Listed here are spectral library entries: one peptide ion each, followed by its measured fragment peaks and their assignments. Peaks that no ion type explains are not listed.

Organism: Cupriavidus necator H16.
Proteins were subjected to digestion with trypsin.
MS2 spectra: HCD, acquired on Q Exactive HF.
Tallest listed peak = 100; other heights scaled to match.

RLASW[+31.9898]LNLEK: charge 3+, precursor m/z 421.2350
* 102.055 ; intensité 18 imm. E
* 112.087 ; intensité 4 imm. R-NH3
* 129.102 ; intensité 35 y(1)-H2O
* 130.086 ; intensité 28 y(1)-NH3
* 147.113 ; intensité 47 y(1)
* 242.198 ; intensité 5 a(2)
* 258.145 ; intensité 36 y(2)-H2O
* 270.193 ; intensité 21 b(2)
* 276.156 ; intensité 32 y(2)
* 313.234 ; intensité 9 a(3)
* 341.231 ; intensité 47 b(3)
* 357.178 ; intensité 10 NLE internal
* 389.239 ; intensité 33 y(3)
* 400.268 ; intensité 6 a(4)
* 410.251 ; intensité 7 b(4)-H2O
* 428.259 ; intensité 28 b(4)
* 486.256 ; intensité 23 y(4)-NH3
* 493.775 ; intensité 4 b(8)(2+)
* 503.282 ; intensité 70 y(4)
* 599.341 ; intensité 10 y(5)-NH3
* 616.367 ; intensité 36 y(5)
* 618.334 ; intensité 28 a(5)
* 628.319 ; intensité 5 b(5)-H2O
* 646.331 ; intensité 100 b(5)
* 731.420 ; intensité 10 a(6)
* 759.416 ; intensité 10 b(6)
* 817.411 ; intensité 3 y(6)-NH3
* 873.456 ; intensité 11 b(7)
Reliability: 90%